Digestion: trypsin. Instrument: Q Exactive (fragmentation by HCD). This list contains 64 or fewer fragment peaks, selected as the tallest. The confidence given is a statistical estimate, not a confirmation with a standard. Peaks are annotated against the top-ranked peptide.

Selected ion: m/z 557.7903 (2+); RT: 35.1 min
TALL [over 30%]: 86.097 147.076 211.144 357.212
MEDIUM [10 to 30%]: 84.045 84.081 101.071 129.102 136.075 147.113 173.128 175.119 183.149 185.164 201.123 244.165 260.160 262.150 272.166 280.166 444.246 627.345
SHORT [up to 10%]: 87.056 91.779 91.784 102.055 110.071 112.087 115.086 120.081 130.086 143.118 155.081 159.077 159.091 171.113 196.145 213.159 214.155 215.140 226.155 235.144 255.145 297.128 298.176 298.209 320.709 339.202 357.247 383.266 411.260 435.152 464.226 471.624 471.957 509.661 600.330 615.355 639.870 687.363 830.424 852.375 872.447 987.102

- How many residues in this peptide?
  It has 11 residues.

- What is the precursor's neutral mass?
  The neutral mass is 1113.566 Da, from (m/z − 1.00728) × 2.

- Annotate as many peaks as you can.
  147.113: y1 +K, 244.165: y2 +P, 357.247: y3 +L, 600.330: y6 +DGA, 830.424: y8 +TE, 171.113: b2 +IG, 129.102: y1-H2O, 130.086: y1-NH3, 226.155: y2-H2O, 411.260: y4-NH3, 464.226: y9-NH3(2+), 143.118: a2, 339.202: internal GALP, 84.045: imm E-H2O, 84.081: imm K-NH3, 86.097: imm L/I, 87.056: imm N, 102.055: imm E

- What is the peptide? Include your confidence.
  {"IGNTEDGALPK": "99%"}

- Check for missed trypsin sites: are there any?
  Missed cleavages: none.